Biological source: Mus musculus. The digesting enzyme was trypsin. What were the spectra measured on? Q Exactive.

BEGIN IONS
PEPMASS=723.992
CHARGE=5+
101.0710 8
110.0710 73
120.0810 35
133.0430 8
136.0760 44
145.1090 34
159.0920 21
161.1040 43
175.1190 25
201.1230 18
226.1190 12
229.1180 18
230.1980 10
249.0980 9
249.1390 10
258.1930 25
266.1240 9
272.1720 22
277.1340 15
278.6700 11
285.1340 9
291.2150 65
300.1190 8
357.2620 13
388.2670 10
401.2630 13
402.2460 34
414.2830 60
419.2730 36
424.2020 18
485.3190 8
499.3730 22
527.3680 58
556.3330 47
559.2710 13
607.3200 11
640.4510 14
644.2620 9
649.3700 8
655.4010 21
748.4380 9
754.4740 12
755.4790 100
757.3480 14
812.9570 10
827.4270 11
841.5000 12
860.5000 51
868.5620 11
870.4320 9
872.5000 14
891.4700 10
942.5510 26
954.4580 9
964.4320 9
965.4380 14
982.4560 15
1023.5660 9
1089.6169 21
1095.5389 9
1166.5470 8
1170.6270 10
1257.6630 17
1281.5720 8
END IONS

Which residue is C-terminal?
K = lysine.

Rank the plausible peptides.
  (+144.10)-LVGILDILDEENRLPQPSDQHFTSVVHQK(+144.10) (high, 99%)

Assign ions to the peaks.
291.2150: y1, 419.2730: y2, 556.3330: y3, 278.6700: y3++, 655.4010: y4, 754.4740: y5, 841.5000: y6, 942.5510: y7, 1089.6169: y8, 827.4270: y13++, 258.1930: b1, 357.2620: b2, 414.2830: b3, 527.3680: b4, 640.4510: b5, 755.4790: b6, 868.5620: b7, 812.9570: b13++, 401.2630: y2-H2O, 402.2460: y2-NH3, 860.5000: b14-H2O++, 230.1980: a1, 499.3730: a4, 201.1230: int(LD-CO), 226.1190: int(PQ), 229.1180: int(LD), 266.1240: int(QH), 285.1340: int(HF), 300.1190: int(PSD), 101.0710: imm. Q, 110.0710: imm. H, 120.0810: imm. F, 145.1090: intact tag

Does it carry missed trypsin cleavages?
The chain stayed uncut after R13, which makes 1.

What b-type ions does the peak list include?
b1, b2, b3, b4, b5, b6, b7 and b13.